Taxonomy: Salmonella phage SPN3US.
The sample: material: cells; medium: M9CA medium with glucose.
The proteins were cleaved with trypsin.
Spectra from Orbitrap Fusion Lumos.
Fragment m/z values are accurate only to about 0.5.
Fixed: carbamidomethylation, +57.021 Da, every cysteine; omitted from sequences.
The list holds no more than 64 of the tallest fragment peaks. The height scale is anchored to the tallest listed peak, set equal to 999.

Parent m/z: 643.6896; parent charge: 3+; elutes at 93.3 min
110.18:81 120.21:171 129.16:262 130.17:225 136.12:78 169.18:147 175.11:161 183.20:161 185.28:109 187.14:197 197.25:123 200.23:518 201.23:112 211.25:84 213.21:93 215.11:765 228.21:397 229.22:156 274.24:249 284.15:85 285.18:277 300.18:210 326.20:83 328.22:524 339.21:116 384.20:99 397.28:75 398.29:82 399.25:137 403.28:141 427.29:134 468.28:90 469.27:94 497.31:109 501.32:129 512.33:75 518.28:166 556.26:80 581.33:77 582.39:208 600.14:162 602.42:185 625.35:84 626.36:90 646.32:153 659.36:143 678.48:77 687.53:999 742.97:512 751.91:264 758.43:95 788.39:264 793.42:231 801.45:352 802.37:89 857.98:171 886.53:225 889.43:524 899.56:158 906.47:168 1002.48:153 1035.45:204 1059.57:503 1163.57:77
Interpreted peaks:
175.11 → y(1) +R
274.24 → y(2) +V
403.28 → y(3) +E
518.28 → y(4) +D
646.32 → y(5) +K
793.42 → y(6) +F
397.28 → y(6)++
906.47 → y(7) +L
1035.45 → y(8) +E
1163.57 → y(9) +K
582.39 → y(9)++
687.53 → y(11)++ +PL
751.91 → y(12)++ +E
801.45 → y(13)++ +V
857.98 → y(14)++ +L
886.53 → y(15)++ +G
215.11 → b(2) +[Delta:H(2)C(2)]-MG
328.22 → b(3) +L
427.29 → b(4) +V
556.26 → b(5) +E
512.33 → b(9)++
678.48 → y(11)-H2O++
742.97 → y(12)-H2O++
187.14 → a(2)
300.18 → a(3)
399.25 → a(4)
625.35 → a(6)
120.21 → imm. F
Putative peptide: [Delta:H(2)C(2)]-MGLVEPLKELFKDEVR (85%)
Calculated monoisotopic mass: 1928.0441 Da
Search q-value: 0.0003
Precursor neutral mass: 1928.047 Da